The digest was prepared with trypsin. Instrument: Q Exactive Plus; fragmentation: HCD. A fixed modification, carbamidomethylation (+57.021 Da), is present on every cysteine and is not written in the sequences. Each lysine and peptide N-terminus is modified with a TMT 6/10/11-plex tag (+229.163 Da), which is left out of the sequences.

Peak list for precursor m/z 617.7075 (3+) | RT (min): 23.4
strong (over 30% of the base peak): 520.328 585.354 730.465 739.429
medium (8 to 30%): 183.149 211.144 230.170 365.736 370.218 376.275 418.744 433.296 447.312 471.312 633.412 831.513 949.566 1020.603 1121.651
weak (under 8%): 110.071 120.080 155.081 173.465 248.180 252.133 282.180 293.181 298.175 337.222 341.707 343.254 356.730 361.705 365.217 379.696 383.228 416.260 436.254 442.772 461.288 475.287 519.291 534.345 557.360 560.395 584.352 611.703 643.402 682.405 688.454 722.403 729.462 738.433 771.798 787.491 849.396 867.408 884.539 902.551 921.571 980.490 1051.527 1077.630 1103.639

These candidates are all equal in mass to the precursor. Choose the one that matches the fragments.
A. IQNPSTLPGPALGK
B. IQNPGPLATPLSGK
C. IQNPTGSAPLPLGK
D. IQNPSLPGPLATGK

It's B: IQNPGPLATPLSGK. Matched b and y fragment ions: 6 for A, 17 for B, 6 for C and 7 for D.

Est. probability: 99%
Peak annotations:
376.275: y_1
433.296: y_2
520.328: y_3
633.412: y_4
730.465: y_5
365.736: y_5++
831.513: y_6
416.260: y_6++
902.551: y_7
343.254: b_1
471.312: b_2
585.354: b_3
682.405: b_4
739.429: b_5
949.566: b_7
1020.603: b_8
1121.651: b_9
356.730: y_5-H2O++
884.539: y_7-H2O
442.772: y_7-H2O++
722.403: b_5-NH3
1103.639: b_9-H2O
557.360: a_3
921.571: a_7
611.703: prec-H2O+++
155.081: int(PG)
183.149: int(PL-CO)
211.144: int(PL)
252.133: int(PGP)
282.180: int(PLA)
298.175: int(PLS)
365.217: int(PGPL)
383.228: int(PLAT)
436.254: int(PGPLA)
230.170: whole tag